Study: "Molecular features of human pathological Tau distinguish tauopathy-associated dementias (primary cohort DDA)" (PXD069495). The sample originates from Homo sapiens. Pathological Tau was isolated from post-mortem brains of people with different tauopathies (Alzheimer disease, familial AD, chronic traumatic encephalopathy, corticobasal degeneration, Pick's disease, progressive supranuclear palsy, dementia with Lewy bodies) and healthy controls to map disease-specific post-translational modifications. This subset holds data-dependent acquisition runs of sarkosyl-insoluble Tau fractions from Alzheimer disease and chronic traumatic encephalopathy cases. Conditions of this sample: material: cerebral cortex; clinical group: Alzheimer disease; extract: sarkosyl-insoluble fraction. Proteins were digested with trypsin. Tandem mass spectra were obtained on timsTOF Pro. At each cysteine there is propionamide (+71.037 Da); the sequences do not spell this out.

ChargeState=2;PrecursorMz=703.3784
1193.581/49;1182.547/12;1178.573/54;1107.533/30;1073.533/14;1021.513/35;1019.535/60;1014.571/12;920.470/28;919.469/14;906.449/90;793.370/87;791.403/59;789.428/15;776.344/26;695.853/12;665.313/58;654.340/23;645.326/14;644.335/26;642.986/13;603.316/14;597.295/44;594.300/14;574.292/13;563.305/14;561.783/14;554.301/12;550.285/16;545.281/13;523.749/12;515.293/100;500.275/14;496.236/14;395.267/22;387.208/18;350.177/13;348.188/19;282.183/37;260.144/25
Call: VLCIIQDTTNSK [0.99]
Elemental formula: C59H104N16O21S | Theoretical neutral mass: 1404.7283 Da | Intensity explained: 42% | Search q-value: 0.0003 | Observed mass: 1404.742 Da | Stretches of unproven order: V1-L2, N10-K12
Fragment assignments:
348.188 → y3
387.208 → b3
550.285 → y5
597.295 → y10++
645.326 → y11-NH3++
665.313 → y6
776.344 → y7-NH3
793.370 → y7
906.449 → y8
1019.535 → y9
1193.581 → y10